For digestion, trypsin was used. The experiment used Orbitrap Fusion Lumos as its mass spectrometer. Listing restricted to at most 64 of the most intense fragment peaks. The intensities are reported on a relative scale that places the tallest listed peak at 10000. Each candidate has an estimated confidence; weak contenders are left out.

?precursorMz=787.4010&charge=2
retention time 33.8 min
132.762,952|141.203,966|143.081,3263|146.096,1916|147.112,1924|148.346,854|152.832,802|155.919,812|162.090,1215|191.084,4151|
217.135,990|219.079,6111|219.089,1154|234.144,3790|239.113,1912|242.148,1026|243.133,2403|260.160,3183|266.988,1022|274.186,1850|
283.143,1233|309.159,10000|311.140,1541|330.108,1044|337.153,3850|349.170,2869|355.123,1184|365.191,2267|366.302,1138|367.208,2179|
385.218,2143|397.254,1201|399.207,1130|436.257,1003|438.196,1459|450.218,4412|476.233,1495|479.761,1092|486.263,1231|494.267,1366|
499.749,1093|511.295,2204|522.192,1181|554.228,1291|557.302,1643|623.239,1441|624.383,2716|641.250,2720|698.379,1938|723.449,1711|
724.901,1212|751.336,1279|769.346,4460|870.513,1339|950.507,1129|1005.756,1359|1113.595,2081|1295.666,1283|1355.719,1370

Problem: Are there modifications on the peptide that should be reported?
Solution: Modifications to report: none.

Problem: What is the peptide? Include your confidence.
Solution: SMLEENFVINHIK
How sure: 99%
Close rivals: -

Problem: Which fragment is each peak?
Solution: 147.112: y1 | 191.084: a2 | 219.079: b2 | 365.191: int(INH) | 397.254: y3 | 494.267: y4-NH3 | 511.295: y4 | 557.302: y9²⁺ | 624.383: y5 | 723.449: y6 | 870.513: y7 | 1113.595: y9 | 1355.719: y11